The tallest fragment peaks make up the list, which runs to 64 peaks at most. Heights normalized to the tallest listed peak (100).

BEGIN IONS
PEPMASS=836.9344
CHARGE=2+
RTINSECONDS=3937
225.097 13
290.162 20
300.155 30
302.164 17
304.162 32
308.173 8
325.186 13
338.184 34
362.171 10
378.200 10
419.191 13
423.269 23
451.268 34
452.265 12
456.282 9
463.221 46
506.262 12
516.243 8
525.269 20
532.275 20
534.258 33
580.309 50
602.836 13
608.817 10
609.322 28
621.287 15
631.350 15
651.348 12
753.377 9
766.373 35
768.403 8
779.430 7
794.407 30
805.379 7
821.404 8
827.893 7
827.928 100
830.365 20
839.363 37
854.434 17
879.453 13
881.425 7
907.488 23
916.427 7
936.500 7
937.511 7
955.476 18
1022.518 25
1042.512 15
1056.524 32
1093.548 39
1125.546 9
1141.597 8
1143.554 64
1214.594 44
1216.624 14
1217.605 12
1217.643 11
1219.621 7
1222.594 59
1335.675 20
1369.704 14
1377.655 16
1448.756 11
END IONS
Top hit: HSLIEADIYVIDER, 0.99
Modifications: none
Monoisotopic mass: 1671.8468 Da
Precursor mass error: +4.4 ppm
Explained intensity: 54%
Bonds covered: 12 of 13
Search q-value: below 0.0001
Order taken from the database: E13-R14
Annotation: 225.097 b2, 300.155 int(ADI), 304.162 y2, 338.184 b3, 419.191 y3, 423.269 a4, 451.268 b4, 463.221 int(ADIY), 532.275 y4, 580.309 b5, 631.350 y5, 651.348 b6, 766.373 b7, 768.403 y13^2, 794.407 y6, 827.928 precursor-H2O^2, 879.453 b8, 907.488 y7, 1022.518 y8, 1042.512 b9, 1093.548 y9, 1141.597 b10, 1222.594 y10, 1335.675 y11, 1369.704 b12, 1448.756 y12

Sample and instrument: Taxonomy: Adineta vaga. Recorded for this sample: material: whole animal soluble protein extract. The peptides come from proteins digested with trypsin. MS instrument: timsTOF Pro.